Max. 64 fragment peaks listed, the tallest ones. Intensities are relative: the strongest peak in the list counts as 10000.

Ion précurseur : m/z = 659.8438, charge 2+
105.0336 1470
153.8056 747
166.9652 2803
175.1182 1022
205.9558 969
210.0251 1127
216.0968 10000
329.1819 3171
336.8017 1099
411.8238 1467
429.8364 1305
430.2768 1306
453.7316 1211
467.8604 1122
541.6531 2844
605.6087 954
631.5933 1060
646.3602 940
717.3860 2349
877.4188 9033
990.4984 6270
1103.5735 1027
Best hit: TNILC[+57.0215]ATDLAAR
Certainty: 0.99
Runners-up: none in contention
Modified residues: carbamidomethylation on C5
Precursor mass error: +1.5 ppm
Neutral mass: 1317.673 Da
Residues the ladder does not order: T1-N2, T7-D8, L9-A11
Peak annotations:
  175.1182 y1
  430.2768 y4
  646.3602 y6
  717.3860 y7
  877.4188 y8
  990.4984 y9
  1103.5735 y10
  216.0968 b2
  329.1819 b3

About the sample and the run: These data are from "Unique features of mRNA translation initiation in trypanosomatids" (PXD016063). The study covers Leishmania tarentolae and Trypanosoma cruzi strain CL Brener. Proteins precipitated with ammonium acetate in methanol, trypsin digested, analysed by nanoLC-MS/MS on a Q Exactive Plus with EASY-nLC 1000. Digestion of the proteins employed trypsin.